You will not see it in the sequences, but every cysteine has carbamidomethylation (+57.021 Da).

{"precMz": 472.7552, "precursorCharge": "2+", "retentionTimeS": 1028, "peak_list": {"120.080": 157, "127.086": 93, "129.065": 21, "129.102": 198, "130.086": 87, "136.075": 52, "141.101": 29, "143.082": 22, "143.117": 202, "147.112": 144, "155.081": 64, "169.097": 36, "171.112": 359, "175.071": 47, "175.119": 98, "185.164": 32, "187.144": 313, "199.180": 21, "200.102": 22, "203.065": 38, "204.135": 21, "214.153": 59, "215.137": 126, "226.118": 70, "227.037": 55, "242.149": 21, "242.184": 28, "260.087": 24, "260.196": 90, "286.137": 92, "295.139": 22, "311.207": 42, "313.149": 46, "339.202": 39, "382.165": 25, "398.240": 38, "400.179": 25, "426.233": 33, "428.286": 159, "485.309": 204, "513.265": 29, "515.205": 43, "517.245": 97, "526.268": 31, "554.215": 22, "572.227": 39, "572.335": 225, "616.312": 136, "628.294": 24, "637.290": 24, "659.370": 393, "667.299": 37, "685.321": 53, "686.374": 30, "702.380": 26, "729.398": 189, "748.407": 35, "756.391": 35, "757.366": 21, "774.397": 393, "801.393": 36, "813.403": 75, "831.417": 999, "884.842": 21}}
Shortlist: {"LGDSSGPALK": 0.99}
Modified residues: none
Calculated mass: 943.4975 Da
Precursor mass error: -1.7 ppm
Matched intensity: 67%
Bonds covered: 8 of 9
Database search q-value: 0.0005
From protein: Septin-9 (SEPTIN9, Q9UHD8)
Residues: 19-28
Observed mass: 943.496 Da
Stretches of unproven order: P7-A8
Peak identities:
831.417 y9
774.397 y8
659.370 y7
171.112 b2
572.335 y6
485.309 y5
143.117 a2
129.102 y1-H2O
428.286 y4
147.112 y1
127.086 internal GP-CO
286.137 b3
260.196 y2
130.086 y1-NH3
813.403 y9-H2O
226.118 internal GPA
155.081 internal GP
175.071 internal SS
313.149 internal SGPA
339.202 internal GPAL
203.065 internal DS
667.299 b8-H2O
169.097 internal PA
756.391 y8-H2O
141.101 internal PA-CO
242.184 y2-H2O
260.087 internal GDS
757.366 y8-NH3

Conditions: Sample: Homo sapiens. Host proteins taking part in repair of hepatitis B virus relaxed circular DNA into cccDNA were sought with an in vitro repair system. Streptavidin beads carrying biotinylated HBV rcDNA, or beads without rcDNA as control, were incubated with HepG2-NTCP-K7 cell extract, and the bound proteins were identified by mass spectrometry. Sample details: strain: HepG2-NTCP-K7; material: cell extract; time: 5 min; extract: streptavidin bead pull-down, urea elution. Cleavage enzyme: trypsin. The instrument in this experiment was Orbitrap Exploris 480; ions were fragmented by HCD.